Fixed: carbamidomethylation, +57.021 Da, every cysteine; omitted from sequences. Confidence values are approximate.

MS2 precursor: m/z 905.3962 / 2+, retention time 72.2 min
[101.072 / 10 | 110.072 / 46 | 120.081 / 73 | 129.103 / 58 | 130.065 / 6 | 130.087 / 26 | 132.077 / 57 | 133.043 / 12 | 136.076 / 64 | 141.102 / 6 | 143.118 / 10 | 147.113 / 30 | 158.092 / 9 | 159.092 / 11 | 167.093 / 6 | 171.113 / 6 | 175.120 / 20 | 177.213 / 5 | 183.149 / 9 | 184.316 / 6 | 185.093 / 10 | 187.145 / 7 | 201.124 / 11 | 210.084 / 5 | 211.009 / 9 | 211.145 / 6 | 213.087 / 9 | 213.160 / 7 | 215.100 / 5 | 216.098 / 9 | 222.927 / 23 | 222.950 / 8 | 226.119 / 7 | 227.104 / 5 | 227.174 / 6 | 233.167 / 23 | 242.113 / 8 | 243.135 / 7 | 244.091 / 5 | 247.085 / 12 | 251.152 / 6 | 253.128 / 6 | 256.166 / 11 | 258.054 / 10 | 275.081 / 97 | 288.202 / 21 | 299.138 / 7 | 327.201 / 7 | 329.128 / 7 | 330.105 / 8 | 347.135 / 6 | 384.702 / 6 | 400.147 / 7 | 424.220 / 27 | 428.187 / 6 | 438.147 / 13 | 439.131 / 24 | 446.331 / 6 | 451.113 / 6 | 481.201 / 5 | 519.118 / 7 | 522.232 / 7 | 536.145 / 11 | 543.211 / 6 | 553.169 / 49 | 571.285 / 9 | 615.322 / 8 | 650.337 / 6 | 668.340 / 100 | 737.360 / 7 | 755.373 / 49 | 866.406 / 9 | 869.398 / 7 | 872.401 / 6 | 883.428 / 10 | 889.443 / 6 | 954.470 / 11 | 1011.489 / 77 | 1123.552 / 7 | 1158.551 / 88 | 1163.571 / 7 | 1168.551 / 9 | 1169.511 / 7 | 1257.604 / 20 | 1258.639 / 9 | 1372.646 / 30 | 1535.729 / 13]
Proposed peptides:
* NCYDVFGAQSPFGGYK [confident]
Calculated monoisotopic mass: 1808.7828 Da
Error: -2.7 ppm
Intensity explained: 62%
Bonds covered: 12 of 15
Protein: Aldehyde dehydrogenase, mitochondrial (ALDH2, P05091)
Position in protein: 471-486
Order not fixed by the main ion series: N1-C2, G13-Y15
Peak annotations: 101.072: imm(Q) | 120.081: imm(F) | 129.103: y1-H2O | 130.087: y1-NH3 | 133.043: imm(C(cam)) | 136.076: imm(Y) | 147.113: y1 | 185.093: int. SP | 216.098: int. QS | 247.085: a2 | 258.054: b2-NH3 | 275.081: b2 | 424.220: y4 | 438.147: b3 | 439.131: int. CYD | 522.232: int. PFGGY | 536.145: b4-NH3 | 553.169: b4 | 571.285: y5 | 668.340: y6 | 737.360: y7-H2O | 755.373: y7 | 866.406: y8-NH3 | 883.428: y8 | 954.470: y9 | 1011.489: y10 | 1158.551: y11 | 1372.646: y13 | 1535.729: y14

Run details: Source species: Homo sapiens. Conditions of this sample: material: liver tissue; method: LC-MS/MS, Q Exactive HF. Precursor fragmentation: HCD.